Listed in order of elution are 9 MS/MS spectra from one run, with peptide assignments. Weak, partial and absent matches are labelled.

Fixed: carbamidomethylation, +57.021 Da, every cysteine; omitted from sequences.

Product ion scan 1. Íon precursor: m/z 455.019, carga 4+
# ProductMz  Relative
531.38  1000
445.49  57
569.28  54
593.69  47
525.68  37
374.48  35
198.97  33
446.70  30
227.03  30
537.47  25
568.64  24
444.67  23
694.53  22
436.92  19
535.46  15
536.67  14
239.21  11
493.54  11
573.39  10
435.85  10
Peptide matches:
1) IIIRPIYSNPPIHGAR (good)
Modifications: none; Chemical formula: C84H137N25O20; Explained intensity: 71%; Bond coverage: 2 of 15; From protein: Aspartate aminotransferase (LEL_06047, A0A168GDU7); Position in protein: 304-319; Order not shown by the fragments: I3-N9, P10-R16
Assigned peaks:
227.03,b2
374.48,y7++
531.38,y14+++

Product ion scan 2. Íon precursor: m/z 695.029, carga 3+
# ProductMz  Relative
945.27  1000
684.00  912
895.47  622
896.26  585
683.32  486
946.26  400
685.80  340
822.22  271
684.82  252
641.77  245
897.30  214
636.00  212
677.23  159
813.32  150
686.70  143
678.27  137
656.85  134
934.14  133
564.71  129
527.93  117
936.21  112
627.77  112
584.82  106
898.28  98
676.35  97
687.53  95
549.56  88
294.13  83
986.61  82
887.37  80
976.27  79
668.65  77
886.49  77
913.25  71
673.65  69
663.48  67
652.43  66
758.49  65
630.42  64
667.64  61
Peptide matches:
1) GHVFNEEQRPGTPLFNIK (good)
Modifications: none; Chemical formula: C94H143N27O27; Explained intensity: 36%; Bond coverage: 7 of 17; From protein: Elongation factor 2 (LEL_00609, A0A168JZN6); Position in protein: 753-770; Order not shown by the fragments: N5-E7, Q8-R9, P10-T12, P13-K18
Assigned peaks:
294.13,b3
549.56,b9++
630.42,y16+++
636.00,y11++
676.35,y17+++
677.23,b12++
813.32,b7
822.22,y14++
886.49,y15-H2O++
895.47,y15++
936.21,y16-H2O++
945.27,y16++
986.61,y9

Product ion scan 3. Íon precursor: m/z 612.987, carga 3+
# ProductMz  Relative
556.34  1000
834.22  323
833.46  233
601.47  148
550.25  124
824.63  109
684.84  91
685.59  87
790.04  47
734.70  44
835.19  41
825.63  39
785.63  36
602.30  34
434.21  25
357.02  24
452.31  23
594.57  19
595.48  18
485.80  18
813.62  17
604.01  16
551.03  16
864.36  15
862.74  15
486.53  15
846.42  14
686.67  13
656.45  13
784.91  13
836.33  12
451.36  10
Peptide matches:
1) GNPTVEVDLVTETGLHR (good)
Modifications: none; Chemical formula: C78H129N23O28; Explained intensity: 57%; Bond coverage: 4 of 16; From protein: Enolase (LEL_03429, A0A168J2T7); Position in protein: 16-32; Order not shown by the fragments: G1-N2, P3-T4, E6-T11, E12-R17
Assigned peaks:
357.02,y6++
452.31,b5-NH3
556.34,y15+++
684.84,y12++
734.70,y13++
824.63,y15-H2O++
833.46,y15++

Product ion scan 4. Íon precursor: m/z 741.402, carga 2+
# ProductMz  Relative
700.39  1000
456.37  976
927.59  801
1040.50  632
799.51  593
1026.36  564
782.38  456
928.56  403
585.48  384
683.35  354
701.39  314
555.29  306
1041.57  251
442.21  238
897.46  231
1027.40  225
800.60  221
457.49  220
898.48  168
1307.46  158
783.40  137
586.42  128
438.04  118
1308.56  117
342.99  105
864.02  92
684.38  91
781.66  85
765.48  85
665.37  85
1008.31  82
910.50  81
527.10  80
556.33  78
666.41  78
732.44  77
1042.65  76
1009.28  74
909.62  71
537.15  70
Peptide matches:
1) AGVDVIQVDEPALR (firm)
Modifications: none; Chemical formula: C64H108N18O22; Explained intensity: 95%; Bond coverage: 8 of 13; From protein: 5-methyltetrahydropteroyltriglutamate--homocysteine S-methyltransferase (LEL_09810, A0A162LFQ0); Position in protein: 600-613; Order not shown by the fragments: A1-D4, P11-L13
Assigned peaks:
342.99,b4
442.21,b5
456.37,y4
457.49,y4 13C
527.10,a6
537.15,b6-H2O
555.29,b6
556.33,b6 13C
585.48,y5
586.42,y5 13C
665.37,b7-H2O
683.35,b7
684.38,b7 13C
700.39,y6
701.39,y6 13C
732.44,prec-H2O++
765.48,b8-NH3
782.38,b8
783.40,b8 13C
799.51,y7
800.60,y7 13C
897.46,b9
898.48,b9 13C
909.62,y8-H2O
910.50,y8-NH3
927.59,y8
928.56,y8 13C
1008.31,b10-H2O
1026.36,b10
1027.40,b10 13C
1040.50,y9
1041.57,y9 13C
1307.46,b13
1308.56,b13 13C

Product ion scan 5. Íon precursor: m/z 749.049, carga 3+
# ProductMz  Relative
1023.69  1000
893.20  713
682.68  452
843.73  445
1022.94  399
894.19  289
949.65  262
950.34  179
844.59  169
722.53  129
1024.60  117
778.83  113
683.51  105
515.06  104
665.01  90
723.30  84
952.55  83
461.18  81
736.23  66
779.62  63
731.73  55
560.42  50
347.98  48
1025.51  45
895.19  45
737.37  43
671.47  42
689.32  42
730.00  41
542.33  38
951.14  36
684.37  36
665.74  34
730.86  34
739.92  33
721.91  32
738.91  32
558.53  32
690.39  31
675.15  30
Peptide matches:
1) SIFIVEIDNVSSQQMHEIR (firm)
Modifications: none; Chemical formula: C97H157N27O32S; Explained intensity: 52%; Bond coverage: 9 of 18; From protein: 60S acidic ribosomal protein P0 (LEL_02176, A0A168L2K5); Position in protein: 24-42; Order not shown by the fragments: S1-I2, N9-V10, S12-R19
Assigned peaks:
347.98,b3
461.18,b4
515.06,y8++
542.33,b5-H2O
558.53,y9++
560.42,b5
665.01,y11++
682.68,y17+++
689.32,b6
722.53,y12++
778.83,y13++
843.73,y14++
893.20,y15++
949.65,y16++
1022.94,y17++

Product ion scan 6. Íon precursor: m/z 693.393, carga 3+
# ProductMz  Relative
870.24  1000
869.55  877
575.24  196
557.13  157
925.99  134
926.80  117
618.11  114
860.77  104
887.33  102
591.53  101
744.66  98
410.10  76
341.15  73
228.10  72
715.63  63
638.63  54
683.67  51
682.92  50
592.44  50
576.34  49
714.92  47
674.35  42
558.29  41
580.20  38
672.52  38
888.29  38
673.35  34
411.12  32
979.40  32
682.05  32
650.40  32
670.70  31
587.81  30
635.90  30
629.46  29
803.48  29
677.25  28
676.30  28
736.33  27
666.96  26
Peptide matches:
1) LNIPVIGGHSGETIVPLFSK (good)
Modifications: none; Chemical formula: C96H156N24O27; Explained intensity: 45%; Bond coverage: 6 of 19; From protein: Malate dehydrogenase (LEL_09124, A0A162MWY1); Position in protein: 171-190; Order not shown by the fragments: L1-N2, P4-I6, G7-E12, I14-V15, P16-K20
Assigned peaks:
228.10,b2
341.15,b3
587.81,b12++
591.53,y5
592.44,y5 13C
618.11,y18+++
650.40,b6
714.92,y14++
744.66,b15++
803.48,y7
860.77,y17-H2O++ or y17-NH3++
869.55,y17++
887.33,y8-NH3
888.29,y8-NH3 13C
925.99,y18++

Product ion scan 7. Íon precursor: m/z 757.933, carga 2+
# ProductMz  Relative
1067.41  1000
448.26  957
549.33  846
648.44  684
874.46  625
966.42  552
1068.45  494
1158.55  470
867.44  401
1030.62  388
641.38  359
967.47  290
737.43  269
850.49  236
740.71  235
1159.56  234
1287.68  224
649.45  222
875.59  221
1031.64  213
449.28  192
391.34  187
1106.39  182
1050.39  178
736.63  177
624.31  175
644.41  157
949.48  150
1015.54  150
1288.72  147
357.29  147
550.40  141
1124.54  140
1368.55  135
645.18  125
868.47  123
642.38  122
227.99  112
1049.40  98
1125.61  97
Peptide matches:
1) NLEQGVLLVTGPFK (firm)
Modifications: none; Chemical formula: C70H115N17O20; Explained intensity: 90%; Bond coverage: 9 of 13; From protein: 60S ribosomal protein L6 (LEL_01689, A0A168KTT7); Position in protein: 75-88; Order not shown by the fragments: N1-L2, G5-V6, P12-F13
Assigned peaks:
227.99,b2
357.29,b3
391.34,y3
448.26,y4
449.28,y4 13C
549.33,y5
550.40,y5 13C
624.31,b6-NH3
641.38,b6
642.38,b6 13C
644.41,y12++
648.44,y6
649.45,y6 13C
737.43,b7-NH3
850.49,b8-NH3
867.44,b8
868.47,b8 13C
874.46,y8
875.59,y8 13C
949.48,b9-NH3
966.42,b9
967.47,b9 13C
1030.62,y10
1031.64,y10 13C
1067.41,b10
1068.45,b10 13C
1124.54,b11
1125.61,b11 13C
1158.55,y11
1159.56,y11 13C
1287.68,y12
1288.72,y12 13C
1368.55,b13

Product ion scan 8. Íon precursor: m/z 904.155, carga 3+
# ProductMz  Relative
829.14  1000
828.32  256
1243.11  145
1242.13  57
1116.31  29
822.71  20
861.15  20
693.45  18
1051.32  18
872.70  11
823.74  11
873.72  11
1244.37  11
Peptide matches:
1) NIPGVETCPVNALNLLQLAPGGHLGR (tentative)
Assigned peaks:
828.32,y24+++
1242.13,y24++

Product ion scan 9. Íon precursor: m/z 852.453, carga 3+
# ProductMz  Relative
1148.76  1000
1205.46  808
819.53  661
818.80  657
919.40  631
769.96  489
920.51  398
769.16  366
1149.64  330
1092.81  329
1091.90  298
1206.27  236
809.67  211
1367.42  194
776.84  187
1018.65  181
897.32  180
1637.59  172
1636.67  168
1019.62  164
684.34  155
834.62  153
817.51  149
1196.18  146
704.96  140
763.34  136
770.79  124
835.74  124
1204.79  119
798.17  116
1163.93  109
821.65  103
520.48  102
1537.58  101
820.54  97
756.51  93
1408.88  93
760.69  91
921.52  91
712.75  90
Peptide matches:
1) VEPIDDM[Oxidation]PAGNIVGLVGVDQFLLK (good)
Modifications: oxidation on M7; Chemical formula: C115H187N27O36S; Explained intensity: 60%; Bond coverage: 10 of 23; From protein: Elongation factor 2 (LEL_00609, A0A168JZN6); Position in protein: 443-466; Order not shown by the fragments: V1-E2, P3-V13, G17-V18, D19-Q20
Assigned peaks:
520.48,y4
684.34,b13++
712.75,b14++
763.34,y6
769.16,b15++
798.17,b7-H2O
818.80,b16++
897.32,b18++
919.40,y8
920.51,y8 13C
1018.65,b20++ or y9
1091.90,b21++
1148.76,b22++
1163.93,y22++
1196.18,b23-H2O++
1205.46,b23++
1367.42,b13
1537.58,b15
1636.67,b16
1637.59,b16 13C

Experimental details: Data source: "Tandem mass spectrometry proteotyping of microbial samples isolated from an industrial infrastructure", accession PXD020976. Protein cleavage by trypsin. MS used: LTQ Orbitrap. Low-resolution MS/MS; allow 0.5 m/z on fragment masses.